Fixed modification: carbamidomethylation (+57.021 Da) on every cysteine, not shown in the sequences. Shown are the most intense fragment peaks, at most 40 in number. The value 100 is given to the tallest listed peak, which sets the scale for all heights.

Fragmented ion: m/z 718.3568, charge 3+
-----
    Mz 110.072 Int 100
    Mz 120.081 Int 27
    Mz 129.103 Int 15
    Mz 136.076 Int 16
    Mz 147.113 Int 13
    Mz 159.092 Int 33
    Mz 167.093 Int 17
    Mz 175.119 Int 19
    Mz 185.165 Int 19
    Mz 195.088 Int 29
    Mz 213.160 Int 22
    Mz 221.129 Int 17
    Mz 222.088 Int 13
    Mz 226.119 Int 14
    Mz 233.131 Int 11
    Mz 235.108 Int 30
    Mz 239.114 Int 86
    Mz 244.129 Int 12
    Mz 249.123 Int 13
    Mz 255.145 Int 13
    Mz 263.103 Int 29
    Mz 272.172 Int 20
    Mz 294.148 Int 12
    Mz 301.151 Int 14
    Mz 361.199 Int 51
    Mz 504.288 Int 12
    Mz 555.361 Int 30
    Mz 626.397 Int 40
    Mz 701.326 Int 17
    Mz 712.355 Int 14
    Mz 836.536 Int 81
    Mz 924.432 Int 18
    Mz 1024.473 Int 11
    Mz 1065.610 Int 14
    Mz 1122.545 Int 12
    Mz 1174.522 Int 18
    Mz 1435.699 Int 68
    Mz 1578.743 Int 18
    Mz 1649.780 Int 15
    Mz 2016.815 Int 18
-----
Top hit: AATFIAPAHVSYPDHVDWR (fairly confident, 90%)
Chemical formula: C100H141N27O27 | Backbone bonds with an ion: 7 of 18 | Measured neutral mass: 2152.049 Da
Annotation:
m/z 110.072: imm H
m/z 120.081: imm F
m/z 136.076: imm Y
m/z 159.092: imm W
m/z 175.119: y1
m/z 226.119: b3-H2O
m/z 244.129: b3
m/z 361.199: y2
m/z 504.288: b5
m/z 712.355: y5
m/z 924.432: y7
m/z 1174.522: y9
m/z 1649.780: y14

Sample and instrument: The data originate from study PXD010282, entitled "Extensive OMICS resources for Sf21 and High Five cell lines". Species in the dataset: Spodoptera frugiperda and Trichoplusia ni. The sample: strain: Sf21; material: cells; extract: tryptic peptides, high pH reversed-phase prefractionated; method: MaxQuant Andromeda peak list, HCD FTMS. Proteins were proteolysed with trypsin. The peak lists were processed by MaxQuant, which moves fragments of known charge to their 1+ m/z.